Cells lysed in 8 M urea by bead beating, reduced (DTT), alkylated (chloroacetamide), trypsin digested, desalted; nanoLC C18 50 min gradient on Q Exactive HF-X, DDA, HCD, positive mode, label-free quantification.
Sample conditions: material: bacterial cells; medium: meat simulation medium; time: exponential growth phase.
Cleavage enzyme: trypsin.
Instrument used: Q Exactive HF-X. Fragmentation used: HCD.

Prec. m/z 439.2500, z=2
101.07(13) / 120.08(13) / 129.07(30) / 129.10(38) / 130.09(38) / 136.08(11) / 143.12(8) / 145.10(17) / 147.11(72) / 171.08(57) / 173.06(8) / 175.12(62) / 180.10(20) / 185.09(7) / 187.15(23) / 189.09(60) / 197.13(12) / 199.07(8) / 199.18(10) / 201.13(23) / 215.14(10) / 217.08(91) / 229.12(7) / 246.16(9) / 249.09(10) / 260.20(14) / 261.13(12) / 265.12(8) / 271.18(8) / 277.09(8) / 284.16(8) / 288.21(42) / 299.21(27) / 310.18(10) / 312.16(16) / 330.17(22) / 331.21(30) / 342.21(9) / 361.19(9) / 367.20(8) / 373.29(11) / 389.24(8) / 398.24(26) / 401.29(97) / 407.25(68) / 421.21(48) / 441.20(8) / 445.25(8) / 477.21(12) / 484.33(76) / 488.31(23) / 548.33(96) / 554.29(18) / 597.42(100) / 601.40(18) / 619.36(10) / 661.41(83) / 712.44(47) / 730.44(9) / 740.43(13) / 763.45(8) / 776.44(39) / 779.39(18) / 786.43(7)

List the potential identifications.
1) TDLM(ox)ILR | almost certain

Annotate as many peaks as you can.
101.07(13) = ? / 120.08(13) = ? / 129.07(30) = ? / 129.10(38) = ? / 130.09(38) = ? / 136.08(11) = ? / 143.12(8) = ? / 145.10(17) = ? / 147.11(72) = ? / 171.08(57) = ? / 173.06(8) = ? / 175.12(62) = y1 / 180.10(20) = ? / 185.09(7) = ? / 187.15(23) = ? / 189.09(60) = a2 / 197.13(12) = ? / 199.07(8) = b2-H2O / 199.18(10) = ? / 201.13(23) = ? / 215.14(10) = ? / 217.08(91) = b2 / 229.12(7) = ? / 246.16(9) = ? / 249.09(10) = ? / 260.20(14) = ? / 261.13(12) = ? / 265.12(8) = ? / 271.18(8) = y2-NH3 / 277.09(8) = ? / 284.16(8) = ? / 288.21(42) = y2 / 299.21(27) = y5-CH4SO++ / 310.18(10) = ? / 312.16(16) = b3-H2O / 330.17(22) = b3 / 331.21(30) = y5++ / 342.21(9) = ? / 361.19(9) = ? / 367.20(8) = ? / 373.29(11) = ? / 389.24(8) = ? / 398.24(26) = ? / 401.29(97) = y3 / 407.25(68) = ? / 421.21(48) = ? / 441.20(8) = ? / 445.25(8) = ? / 477.21(12) = b4 / 484.33(76) = y4-CH4SO / 488.31(23) = ? / 548.33(96) = y4 / 554.29(18) = ? / 597.42(100) = y5-CH4SO / 601.40(18) = ? / 619.36(10) = ? / 661.41(83) = y5 / 712.44(47) = y6-CH4SO / 730.44(9) = ? / 740.43(13) = ? / 763.45(8) = ? / 776.44(39) = y6 / 779.39(18) = ? / 786.43(7) = ?

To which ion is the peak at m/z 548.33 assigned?
mz=548.33; ion=y4; description=the last 4 residues (MILR), charge 1+

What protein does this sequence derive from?
Transcription antitermination protein NusB (nusB, A0A2R8A1N0, Carnobacterium divergens), residues 87 to 93.

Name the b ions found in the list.
b2, b3 and b4.